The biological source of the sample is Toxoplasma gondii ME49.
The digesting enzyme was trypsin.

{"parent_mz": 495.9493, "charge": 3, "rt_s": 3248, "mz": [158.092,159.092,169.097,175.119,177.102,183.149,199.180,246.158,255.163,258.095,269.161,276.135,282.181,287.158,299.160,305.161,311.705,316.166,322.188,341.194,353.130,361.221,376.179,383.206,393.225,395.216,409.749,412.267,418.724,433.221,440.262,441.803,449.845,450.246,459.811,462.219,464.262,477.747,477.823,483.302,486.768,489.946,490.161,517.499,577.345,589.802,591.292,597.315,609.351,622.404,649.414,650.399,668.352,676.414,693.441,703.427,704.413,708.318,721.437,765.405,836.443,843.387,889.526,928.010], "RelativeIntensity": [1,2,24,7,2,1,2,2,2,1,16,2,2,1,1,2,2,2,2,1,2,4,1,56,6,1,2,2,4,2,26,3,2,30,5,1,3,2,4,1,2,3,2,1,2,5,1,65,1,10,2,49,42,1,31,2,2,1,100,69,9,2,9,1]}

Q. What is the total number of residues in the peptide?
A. The peptide is 14 residues long.

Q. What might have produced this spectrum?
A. RPSVPLAPAFGAFR - high, 99%

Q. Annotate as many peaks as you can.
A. y_1-NH3 = 158.092, int. AP = 169.097, y_1 = 175.119, b_5^2 = 269.161, int. AFG = 276.135, int. PLA = 282.181, y_5^2 = 299.160, y_2-NH3 = 305.161, int. PAF = 316.166, y_2 = 322.188, b_3 = 341.194, b_7^2 = 361.221, y_7^2 = 383.206, y_3 = 393.225, b_8^2 = 409.749, a_4 = 412.267, y_8^2 = 418.724, y_4-NH3 = 433.221, b_4 = 440.262, y_4 = 450.246, precursor-H2O^3 = 489.946, int. PAFGAF = 591.292, y_5 = 597.315, a_6 = 622.404, b_6 = 650.399, y_6 = 668.352, a_7 = 693.441, b_7-H2O = 703.427, b_7-NH3 = 704.413, b_7 = 721.437, y_7 = 765.405, y_8 = 836.443, b_9 = 889.526